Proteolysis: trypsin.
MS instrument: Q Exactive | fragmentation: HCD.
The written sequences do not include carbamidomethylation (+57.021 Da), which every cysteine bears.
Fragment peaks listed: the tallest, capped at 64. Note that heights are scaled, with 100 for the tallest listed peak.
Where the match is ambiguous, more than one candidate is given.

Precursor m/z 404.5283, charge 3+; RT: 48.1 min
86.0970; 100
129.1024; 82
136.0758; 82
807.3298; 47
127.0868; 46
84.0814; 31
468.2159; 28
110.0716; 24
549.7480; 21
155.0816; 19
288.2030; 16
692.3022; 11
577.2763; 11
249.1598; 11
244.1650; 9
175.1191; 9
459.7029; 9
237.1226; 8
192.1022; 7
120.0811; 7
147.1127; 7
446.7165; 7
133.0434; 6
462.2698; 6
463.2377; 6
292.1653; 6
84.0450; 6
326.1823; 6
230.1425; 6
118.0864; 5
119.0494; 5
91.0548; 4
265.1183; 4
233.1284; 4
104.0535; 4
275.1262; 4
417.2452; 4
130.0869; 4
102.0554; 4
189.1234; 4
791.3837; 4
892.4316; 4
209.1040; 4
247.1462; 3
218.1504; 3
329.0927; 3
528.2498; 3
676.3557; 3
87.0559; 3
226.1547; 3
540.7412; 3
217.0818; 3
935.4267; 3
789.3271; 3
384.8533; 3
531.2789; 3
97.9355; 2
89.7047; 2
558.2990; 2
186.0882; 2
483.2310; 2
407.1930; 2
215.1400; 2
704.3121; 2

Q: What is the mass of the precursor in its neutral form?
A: Neutral mass = 3 × (m/z − 1.00728) = 1210.563 Da.

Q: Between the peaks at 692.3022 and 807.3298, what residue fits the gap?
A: The difference is 115.0276, which corresponds to aspartate (D), residue mass 115.0269.

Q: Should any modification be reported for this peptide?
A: No.

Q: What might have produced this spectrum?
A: IYKDDCELR (confidence 99%)

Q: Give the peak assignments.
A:
m/z 175.1191: y1
m/z 288.2030: y2
m/z 417.2452: y3
m/z 577.2763: y4
m/z 692.3022: y5
m/z 807.3298: y6
m/z 935.4267: y7
m/z 468.2159: y7^2
m/z 549.7480: y8^2
m/z 789.3271: y6-H2O
m/z 459.7029: y7-NH3^2
m/z 540.7412: y8-H2O^2
m/z 249.1598: a2
m/z 292.1653: int. YK
m/z 407.1930: int. YKD
m/z 84.0450: immonium E-H2O
m/z 84.0814: immonium K-NH3
m/z 86.0970: immonium L/I
m/z 102.0554: immonium E
m/z 133.0434: immonium C(cam)
m/z 136.0758: immonium Y

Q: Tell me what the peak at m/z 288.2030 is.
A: m/z 288.2030 = y2; the last 2 residues (LR), charge 1+.